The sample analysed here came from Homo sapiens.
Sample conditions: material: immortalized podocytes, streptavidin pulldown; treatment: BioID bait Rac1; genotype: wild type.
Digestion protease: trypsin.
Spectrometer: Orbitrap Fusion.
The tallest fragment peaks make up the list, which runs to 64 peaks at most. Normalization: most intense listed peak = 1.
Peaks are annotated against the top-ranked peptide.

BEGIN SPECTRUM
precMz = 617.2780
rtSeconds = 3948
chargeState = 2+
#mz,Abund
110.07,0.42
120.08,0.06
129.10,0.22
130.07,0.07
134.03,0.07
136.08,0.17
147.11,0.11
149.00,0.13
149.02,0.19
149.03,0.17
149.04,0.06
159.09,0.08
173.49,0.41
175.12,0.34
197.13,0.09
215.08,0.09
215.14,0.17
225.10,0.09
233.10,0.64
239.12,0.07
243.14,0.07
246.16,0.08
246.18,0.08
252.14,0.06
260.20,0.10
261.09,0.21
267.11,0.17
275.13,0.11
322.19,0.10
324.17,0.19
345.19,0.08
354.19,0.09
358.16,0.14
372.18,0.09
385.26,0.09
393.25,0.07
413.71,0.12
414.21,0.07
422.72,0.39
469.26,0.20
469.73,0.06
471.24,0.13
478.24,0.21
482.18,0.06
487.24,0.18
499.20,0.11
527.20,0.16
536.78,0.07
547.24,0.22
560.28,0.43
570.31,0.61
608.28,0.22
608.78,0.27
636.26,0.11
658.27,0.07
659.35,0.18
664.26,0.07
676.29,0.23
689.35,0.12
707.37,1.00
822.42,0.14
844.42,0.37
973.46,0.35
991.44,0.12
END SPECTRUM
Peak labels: 175.12 [y1], 322.19 [y2], 469.26 [y3], 570.31 [y4], 707.37 [y5], 354.19 [y5 2+], 844.42 [y6], 422.72 [y6 2+], 973.46 [y7], 487.24 [y7 2+], 536.78 [y8 2+], 261.09 [b2], 527.20 [b4], 664.26 [b5], 689.35 [y5-H2O], 345.19 [y5-H2O 2+], 413.71 [y6-H2O 2+], 414.21 [y6-NH3 2+], 478.24 [y7-H2O 2+], 134.03 [a1], 233.10 [a2], 499.20 [a4], 636.26 [a5], 608.28 [parent-H2O 2+], 608.78 [parent-NH3 2+], 239.12 [internal HT], 267.11 [internal EH], 275.13 [internal HH], 110.07 [imm. H], 120.08 [imm. F]
Likeliest peptide: C[Carboxymethyl]VEHHTFFR
Posterior probability: 99%
Explained intensity: 60%
Neutral mass: 1232.541 Da
Order not fixed by the main ion series: none